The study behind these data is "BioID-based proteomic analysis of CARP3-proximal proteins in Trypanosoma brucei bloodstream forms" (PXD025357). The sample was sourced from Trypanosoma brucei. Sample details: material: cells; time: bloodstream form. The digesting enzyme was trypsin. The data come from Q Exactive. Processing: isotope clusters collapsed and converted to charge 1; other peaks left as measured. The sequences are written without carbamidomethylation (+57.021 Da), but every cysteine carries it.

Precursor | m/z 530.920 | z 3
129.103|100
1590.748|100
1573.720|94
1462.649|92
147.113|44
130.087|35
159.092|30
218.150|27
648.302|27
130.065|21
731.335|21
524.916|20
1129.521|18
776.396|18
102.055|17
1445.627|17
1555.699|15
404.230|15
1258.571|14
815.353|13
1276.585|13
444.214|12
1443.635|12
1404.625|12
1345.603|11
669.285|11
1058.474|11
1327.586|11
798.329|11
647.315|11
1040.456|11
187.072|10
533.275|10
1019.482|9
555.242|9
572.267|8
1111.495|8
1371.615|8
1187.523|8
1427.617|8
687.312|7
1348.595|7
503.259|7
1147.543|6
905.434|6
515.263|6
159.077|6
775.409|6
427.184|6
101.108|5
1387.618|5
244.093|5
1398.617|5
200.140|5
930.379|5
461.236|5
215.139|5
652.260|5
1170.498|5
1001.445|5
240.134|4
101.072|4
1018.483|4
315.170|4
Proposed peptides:
1. KGEEQNEKDQ[+0.9840]WAK | 99%
Modifications: deamidation on Q10
Elemental formula: C67H103N19O26
Monoisotopic mass: 1589.7322 Da
Matched intensity: 74%
Bonds covered: 11 of 12
Protein: Sodium stibogluconate resistance protein (Tb07.27E10.660, Q57ZF5)
Location: 67-79
Measured neutral mass: 1589.738 Da
Explained peaks:
129.103|100 y1-H2O+
1590.748|100 p+
1573.720|94 ?
1462.649|92 y12+
147.113|44 y1+
130.087|35 y1-NH3+
159.092|30 Imm-W
218.150|27 y2+
648.302|27 y5+
130.065|21 ?
731.335|21 ?
524.916|20 p-H2O+++
1129.521|18 y9-H2O+
776.396|18 y6+
102.055|17 Imm-E
1445.627|17 y12-NH3+
1555.699|15 ?
404.230|15 y3+
1258.571|14 y10-H2O+
815.353|13 b7+
1276.585|13 y10+
444.214|12 b4+
1443.635|12 ?
1404.625|12 ?
1345.603|11 ?
669.285|11 b6-NH3+
1058.474|11 b9+
1327.586|11 ?
798.329|11 b7-NH3+
647.315|11 ?
1040.456|11 b9-H2O+
187.072|10 GE internal
533.275|10 y4+
1019.482|9 y8+
555.242|9 b5-NH3+
572.267|8 b5+
1111.495|8 ?
1371.615|8 ?
1187.523|8 b10+
1427.617|8 b12-NH3+
687.312|7 b11++
1348.595|7 ?
503.259|7 ?
1147.543|6 y9+
905.434|6 y7+
515.263|6 y4-H2O+
159.077|6 GE-CO internal
775.409|6 ?
427.184|6 b4-NH3+
101.108|5 a1+
1387.618|5 y11-H2O+
244.093|5 NE internal
1398.617|5 ?
200.140|5 y2-H2O+
930.379|5 ?
461.236|5 ?
215.139|5 ?
652.260|5 ?
1170.498|5 b10-NH3+
1001.445|5 ?
240.134|4 ?
101.072|4 Imm-Q
1018.483|4 ?
315.170|4 b3+